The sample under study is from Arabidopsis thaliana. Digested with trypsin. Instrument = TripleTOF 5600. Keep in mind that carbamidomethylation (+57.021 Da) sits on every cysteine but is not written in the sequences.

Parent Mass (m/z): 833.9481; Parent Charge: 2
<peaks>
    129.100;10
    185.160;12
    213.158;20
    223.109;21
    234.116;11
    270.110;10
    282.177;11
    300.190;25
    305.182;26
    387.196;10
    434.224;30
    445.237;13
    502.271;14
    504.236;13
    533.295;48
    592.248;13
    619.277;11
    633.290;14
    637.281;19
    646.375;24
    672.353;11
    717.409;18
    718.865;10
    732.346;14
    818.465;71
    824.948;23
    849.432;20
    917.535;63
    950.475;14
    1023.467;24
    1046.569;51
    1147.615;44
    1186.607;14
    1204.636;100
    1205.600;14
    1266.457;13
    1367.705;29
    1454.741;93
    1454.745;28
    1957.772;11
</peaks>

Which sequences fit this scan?
- LVSYGTEVTAIVETGK, probability 0.99

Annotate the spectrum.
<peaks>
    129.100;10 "y1-H2O"
    185.160;12 "unassigned"
    213.158;20 "b2"
    223.109;21 "unassigned"
    234.116;11 "unassigned"
    270.110;10 "unassigned"
    282.177;11 "b3-H2O"
    300.190;25 "b3"
    305.182;26 "y3"
    387.196;10 "unassigned"
    434.224;30 "y4"
    445.237;13 "b4-H2O"
    502.271;14 "b5-H2O"
    504.236;13 "unassigned"
    533.295;48 "y5"
    592.248;13 "unassigned"
    619.277;11 "unassigned"
    633.290;14 "unassigned"
    637.281;19 "unassigned"
    646.375;24 "y6"
    672.353;11 "unassigned"
    717.409;18 "y7"
    718.865;10 "y14-H2O²⁺"
    732.346;14 "b7-H2O"
    818.465;71 "y8"
    824.948;23 "precursor-H2O²⁺"
    849.432;20 "b8"
    917.535;63 "y9"
    950.475;14 "b9"
    1023.467;24 "unassigned"
    1046.569;51 "y10"
    1147.615;44 "y11"
    1186.607;14 "unassigned"
    1204.636;100 "y12"
    1205.600;14 "unassigned"
    1266.457;13 "unassigned"
    1367.705;29 "y13"
    1454.741;93 "y14"
    1454.745;28 "unassigned"
    1957.772;11 "unassigned"
</peaks>

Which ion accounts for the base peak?
m/z 1204.636 represents y12, namely the last 12 residues (GTEVTAIVETGK), charge 1+.

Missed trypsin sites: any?
It has none.

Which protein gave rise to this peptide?
(thale cress) hypothetical protein (AT9943_LOCUS759, A0A5S9TFP6), residues 74 to 89; the same sequence is also encoded elsewhere (other genes: 1).

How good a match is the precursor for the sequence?
Theory gives m/z 833.9485; the error is then -0.5 ppm.